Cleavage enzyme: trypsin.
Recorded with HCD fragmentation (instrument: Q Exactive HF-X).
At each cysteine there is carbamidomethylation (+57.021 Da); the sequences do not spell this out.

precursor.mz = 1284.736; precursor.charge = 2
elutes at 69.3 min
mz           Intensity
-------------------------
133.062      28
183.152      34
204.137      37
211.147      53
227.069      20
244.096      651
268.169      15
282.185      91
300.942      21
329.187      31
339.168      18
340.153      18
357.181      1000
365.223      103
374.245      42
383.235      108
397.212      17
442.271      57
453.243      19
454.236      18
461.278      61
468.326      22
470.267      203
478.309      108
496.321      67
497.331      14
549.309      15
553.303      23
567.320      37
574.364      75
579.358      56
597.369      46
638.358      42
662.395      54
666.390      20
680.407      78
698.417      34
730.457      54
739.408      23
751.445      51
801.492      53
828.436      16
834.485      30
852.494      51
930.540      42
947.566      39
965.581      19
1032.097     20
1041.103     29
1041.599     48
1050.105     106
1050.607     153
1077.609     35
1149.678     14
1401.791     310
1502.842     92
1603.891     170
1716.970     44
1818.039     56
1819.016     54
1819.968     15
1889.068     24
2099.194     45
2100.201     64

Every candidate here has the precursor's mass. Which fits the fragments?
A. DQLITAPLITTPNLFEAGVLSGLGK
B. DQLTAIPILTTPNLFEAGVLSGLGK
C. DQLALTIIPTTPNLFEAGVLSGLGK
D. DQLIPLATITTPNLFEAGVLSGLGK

D
Matched b and y ions per candidate: 20 for A, 17 for B, 14 for C and 23 for D.

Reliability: 99%
Peak annotations: 204.14 = y2 +GK; 374.25 = y4 +GL; 461.28 = y5 +S; 574.36 = y6 +L; 730.46 = y8 +GV; 801.49 = y9 +A; 930.54 = y10 +E; 1077.61 = y11 +F; 1401.79 = y14 +PNL; 1502.84 = y15 +T; 1603.89 = y16 +T; 1716.97 = y17 +I; 1818.04 = y18 +T; 1889.07 = y19 +A; 2099.19 = y21 +PL; 1050.11 = y21++; 244.10 = b2 +DQ; 357.18 = b3 +L; 470.27 = b4 +I; 567.32 = b5 +P; 680.41 = b6 +L; 751.45 = b7 +A; 852.49 = b8 +T; 965.58 = b9 +I; 1041.10 = y21-H2O++; 1041.60 = y21-NH3++; 227.07 = b2-NH3; 339.17 = b3-H2O; 340.15 = b3-NH3; 453.24 = b4-NH3; 549.31 = b5-H2O; 662.40 = b6-H2O; 834.49 = b8-H2O; 947.57 = b9-H2O; 329.19 = a3; 442.27 = a4; 183.15 = int. IP-CO; 211.15 = int. IP; 282.19 = int. PLA; 383.24 = int. PLAT; 496.32 = int. PLATI; 597.37 = int. PLATIT; 1050.61 = y21++ iso1; 2100.20 = y21 iso1